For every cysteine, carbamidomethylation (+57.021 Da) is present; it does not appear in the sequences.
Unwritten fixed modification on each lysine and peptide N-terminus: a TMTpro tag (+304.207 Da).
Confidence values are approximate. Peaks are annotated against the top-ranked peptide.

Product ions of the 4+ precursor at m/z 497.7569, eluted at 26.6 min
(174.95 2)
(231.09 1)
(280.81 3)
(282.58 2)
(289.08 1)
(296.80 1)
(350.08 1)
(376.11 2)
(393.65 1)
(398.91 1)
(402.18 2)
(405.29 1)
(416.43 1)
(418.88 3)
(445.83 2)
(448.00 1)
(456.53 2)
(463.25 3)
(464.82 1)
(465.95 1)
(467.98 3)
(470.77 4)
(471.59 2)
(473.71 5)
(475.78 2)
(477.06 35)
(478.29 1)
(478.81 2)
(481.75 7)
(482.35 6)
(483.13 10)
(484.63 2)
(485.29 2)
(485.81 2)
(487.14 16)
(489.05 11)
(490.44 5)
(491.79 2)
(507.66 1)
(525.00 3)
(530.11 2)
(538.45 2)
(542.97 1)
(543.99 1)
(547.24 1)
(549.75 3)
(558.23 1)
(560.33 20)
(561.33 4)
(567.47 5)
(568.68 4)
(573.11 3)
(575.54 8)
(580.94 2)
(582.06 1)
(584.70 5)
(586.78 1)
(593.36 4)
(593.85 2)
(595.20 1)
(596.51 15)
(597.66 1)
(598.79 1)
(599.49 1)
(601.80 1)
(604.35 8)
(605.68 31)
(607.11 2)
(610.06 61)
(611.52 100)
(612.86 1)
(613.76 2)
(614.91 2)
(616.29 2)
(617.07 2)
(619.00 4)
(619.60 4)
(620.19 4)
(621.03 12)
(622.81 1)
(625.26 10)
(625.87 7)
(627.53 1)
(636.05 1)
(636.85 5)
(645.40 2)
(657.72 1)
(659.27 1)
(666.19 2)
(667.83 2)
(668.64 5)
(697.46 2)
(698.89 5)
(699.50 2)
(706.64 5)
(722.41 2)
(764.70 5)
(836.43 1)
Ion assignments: 376.11 is y3, 463.25 is y4, 560.33 is y5, 445.83 is y8^2, 525.00 is y10^2, 596.51 is y12^2, 625.26 is y13^2, 698.89 is y14^2, 549.75 is b8^2, 593.36 is b9^2, 636.85 is b10^2, 477.06 is b11^3, 605.68 is b15^3, 487.14 is y9-H2O^2, 561.33 is y5 13C
Match: RMFGGSGTSSRPSSNR, confident
Molecular formula: C74[13C]7H135N27[15N]2O27S
Cleavages seen: 11 of 15
Order not fixed by the main ion series: R1-M2, G5-S6, G7-T8, S14-N15

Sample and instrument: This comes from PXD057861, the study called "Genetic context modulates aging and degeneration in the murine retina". Derived from Mus musculus. Conditions of this sample: material: retina; mixed conditions: nine mouse strains at 4, 12 and 18 months, both sexes, plus pooled carrier channel. Peptides were generated by digestion with trypsin. The mass spectrometer used was Orbitrap Eclipse, with CID as the fragmentation method. Fragment masses are of low resolution, good to about 0.5 m/z.